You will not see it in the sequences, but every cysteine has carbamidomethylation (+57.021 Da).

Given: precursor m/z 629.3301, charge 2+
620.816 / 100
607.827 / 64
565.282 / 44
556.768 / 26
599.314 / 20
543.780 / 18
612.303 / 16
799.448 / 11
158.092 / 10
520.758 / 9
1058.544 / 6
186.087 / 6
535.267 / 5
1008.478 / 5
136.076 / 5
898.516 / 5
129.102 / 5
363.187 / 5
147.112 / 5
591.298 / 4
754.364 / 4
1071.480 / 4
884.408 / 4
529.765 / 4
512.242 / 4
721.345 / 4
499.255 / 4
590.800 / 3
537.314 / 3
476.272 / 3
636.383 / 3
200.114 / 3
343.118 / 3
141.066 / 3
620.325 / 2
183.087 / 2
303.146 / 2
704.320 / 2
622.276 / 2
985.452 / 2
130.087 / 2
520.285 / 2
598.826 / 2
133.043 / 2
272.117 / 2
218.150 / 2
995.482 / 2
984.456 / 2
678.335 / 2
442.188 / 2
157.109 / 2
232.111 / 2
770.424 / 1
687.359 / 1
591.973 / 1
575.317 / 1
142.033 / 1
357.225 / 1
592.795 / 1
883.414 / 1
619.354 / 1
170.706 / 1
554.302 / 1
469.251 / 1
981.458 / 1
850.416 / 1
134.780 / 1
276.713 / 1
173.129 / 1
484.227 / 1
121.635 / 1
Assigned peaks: y_1 147.112, y_2 218.150, y_4 537.314, y_5 636.383, y_6 799.448, y_7 898.516, y_8 1058.544, b_1 200.114, b_4 622.276, b_5 721.345, b_6 884.408, b_7^2 520.758, y_1-H2O 129.102, y_1-NH3 130.087, y_3-NH3 357.225, y_4-NH3 520.285, y_5-NH3 619.354, b_2-NH3 343.118, b_3-NH3 442.188, b_5-NH3 704.320, b_7-NH3^2 512.242, parent-H2O^2 620.325, parent-NH3^2 620.816, Imm-C(cam) 133.043, Imm-Y 136.076
Interpretation: [Carbamyl]-RCVYVYRAK
Posterior probability: 0.90
Mods: carbamylation on the N-terminus | Molecular formula: C55H88N18O14S | Monoisotopic mass: 1256.6448 Da | Mass error: +0.7 ppm | Matched intensity: 40% | Source protein: Large ribosomal subunit protein eL33 (LOC113493012, A0A7E5VE68) | Location: 92-100

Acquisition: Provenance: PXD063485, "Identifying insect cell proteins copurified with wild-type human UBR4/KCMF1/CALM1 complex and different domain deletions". The sample analysed here came from Trichoplusia ni. The sample: strain: High Five cells; material: purified recombinant human UBR4/KCMF1/CALM1 complex with copurified insect proteins; extract: HisTrap affinity and size-exclusion purification. Proteolysis was carried out with trypsin. Instrument = Orbitrap Exploris 480; fragmentation = HCD.